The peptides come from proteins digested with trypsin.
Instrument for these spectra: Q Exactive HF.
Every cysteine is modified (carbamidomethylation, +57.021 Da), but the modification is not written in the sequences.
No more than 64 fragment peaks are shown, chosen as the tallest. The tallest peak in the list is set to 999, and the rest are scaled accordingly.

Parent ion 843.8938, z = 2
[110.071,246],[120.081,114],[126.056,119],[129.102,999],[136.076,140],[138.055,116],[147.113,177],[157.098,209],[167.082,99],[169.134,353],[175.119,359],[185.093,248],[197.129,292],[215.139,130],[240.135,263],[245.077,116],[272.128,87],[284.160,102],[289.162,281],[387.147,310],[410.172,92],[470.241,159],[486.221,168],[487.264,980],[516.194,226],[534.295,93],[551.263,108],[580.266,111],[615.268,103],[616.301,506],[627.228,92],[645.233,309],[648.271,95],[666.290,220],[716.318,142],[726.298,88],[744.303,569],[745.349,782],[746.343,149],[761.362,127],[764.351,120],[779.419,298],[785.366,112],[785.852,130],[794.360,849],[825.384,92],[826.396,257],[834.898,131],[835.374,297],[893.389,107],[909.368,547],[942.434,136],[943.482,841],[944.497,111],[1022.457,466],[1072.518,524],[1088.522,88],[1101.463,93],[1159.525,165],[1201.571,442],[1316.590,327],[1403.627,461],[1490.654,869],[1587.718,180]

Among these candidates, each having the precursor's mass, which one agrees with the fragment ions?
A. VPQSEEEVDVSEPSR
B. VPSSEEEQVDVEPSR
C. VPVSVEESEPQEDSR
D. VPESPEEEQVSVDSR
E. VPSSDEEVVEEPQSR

VPSSDEEVVEEPQSR, choice E. The matched b and y ions number 5 for A, 8 for B, 5 for C, 5 for D and 18 for E.

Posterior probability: 99%
Interpreted peaks: 157.098 = internal PS-CO, 167.082 = internal PS-H2O, 169.134 = a2, 175.119 = y1, 185.093 = internal PS, 197.129 = b2, 245.077 = internal DE, 284.160 = b3, 470.241 = y4-NH3, 486.221 = b5, 487.264 = y4, 516.194 = internal PSSDE, 615.268 = b6, 616.301 = y5, 645.233 = internal PSSDEE, 726.298 = b7-H2O, 744.303 = b7, 745.349 = y6, 785.366 = y14-H2O 2+, 785.852 = y14-NH3 2+, 794.360 = y14 2+, 826.396 = y7-H2O, 834.898 = precursor-H2O 2+, 835.374 = precursor-NH3 2+, 942.434 = b9, 943.482 = y8, 1072.518 = y9, 1201.571 = y10, 1316.590 = y11, 1403.627 = y12, 1490.654 = y13, 1587.718 = y14